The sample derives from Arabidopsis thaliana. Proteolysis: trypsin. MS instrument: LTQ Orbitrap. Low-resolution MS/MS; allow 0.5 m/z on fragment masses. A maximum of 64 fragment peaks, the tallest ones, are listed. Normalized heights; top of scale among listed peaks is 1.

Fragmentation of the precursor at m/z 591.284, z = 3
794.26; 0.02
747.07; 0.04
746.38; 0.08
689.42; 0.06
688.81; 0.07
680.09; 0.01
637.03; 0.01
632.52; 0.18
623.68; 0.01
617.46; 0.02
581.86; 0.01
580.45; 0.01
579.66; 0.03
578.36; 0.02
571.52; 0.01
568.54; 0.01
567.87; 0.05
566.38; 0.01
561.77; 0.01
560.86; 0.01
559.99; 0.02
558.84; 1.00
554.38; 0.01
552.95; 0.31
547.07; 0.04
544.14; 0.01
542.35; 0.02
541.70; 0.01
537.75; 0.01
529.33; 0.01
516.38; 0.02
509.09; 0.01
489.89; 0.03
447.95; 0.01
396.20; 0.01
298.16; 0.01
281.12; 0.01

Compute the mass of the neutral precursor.
By the relation M = (m/z − 1.00728) × 3, M is 1770.830 Da.

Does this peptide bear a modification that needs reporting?
Yes, as follows: phosphorylation on S1.

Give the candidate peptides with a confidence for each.
S[+79.9663]LDIERPTYTNLNR - very strong

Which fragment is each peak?
y5 (617.46); y8++ (489.89); y9++ (567.87); y10++ (632.52); y11++ (688.81); y12++ (746.38); b10-H3PO4++ (579.66); parent-H3PO4+++ (558.84)

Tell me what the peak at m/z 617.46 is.
m/z 617.46 is y5: the last 5 residues (TNLNR), charge 1+.

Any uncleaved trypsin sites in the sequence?
Missed sites: 0.